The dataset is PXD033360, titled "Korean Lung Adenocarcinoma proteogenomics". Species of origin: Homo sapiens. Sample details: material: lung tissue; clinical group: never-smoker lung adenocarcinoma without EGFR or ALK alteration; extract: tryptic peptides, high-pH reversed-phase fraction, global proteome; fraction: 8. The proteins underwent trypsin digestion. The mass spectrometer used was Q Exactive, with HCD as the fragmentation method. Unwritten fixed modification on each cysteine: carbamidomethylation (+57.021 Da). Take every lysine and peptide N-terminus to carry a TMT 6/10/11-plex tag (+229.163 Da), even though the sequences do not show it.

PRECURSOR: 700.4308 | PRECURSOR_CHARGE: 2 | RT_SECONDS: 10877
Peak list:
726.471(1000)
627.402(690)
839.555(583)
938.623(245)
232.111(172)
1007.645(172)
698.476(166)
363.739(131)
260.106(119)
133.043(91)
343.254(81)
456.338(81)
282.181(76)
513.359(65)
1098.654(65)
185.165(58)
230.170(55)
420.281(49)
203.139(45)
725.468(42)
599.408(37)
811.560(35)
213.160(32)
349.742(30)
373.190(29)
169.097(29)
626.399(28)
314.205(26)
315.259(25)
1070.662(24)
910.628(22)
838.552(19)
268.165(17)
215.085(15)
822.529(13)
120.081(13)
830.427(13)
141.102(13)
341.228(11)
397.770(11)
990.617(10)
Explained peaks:
- 203.14: y2+ +LA
- 343.25: b1+ +L
- 456.34: b2+ +L
- 513.36: b3+ +G
- 627.40: b4+ +N
- 726.47: b5+ +V
- 839.56: b6+ +L
- 938.62: b7+ +V
- 1098.65: b8+ +C
- 822.53: b6-NH3+
- 315.26: a1+
- 599.41: a4+
- 698.48: a5+
- 811.56: a6+
- 910.63: a7+
- 1070.66: a8+
- 185.17: int. VL-CO
- 213.16: int. VL
- 232.11: int. VC-CO
- 260.11: int. VC
- 373.19: int. LVC
- 133.04: imm. C(cam)
- 230.17: cleaved tag
Ranked matches:
#1 LLGNVLVCVLA	0.99
Formula: C61[13C]4H115N14[15N]O16S
Error: -0.1 ppm
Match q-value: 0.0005
Observed mass: 1398.847 Da
Peptide ends: one end was not made by the enzyme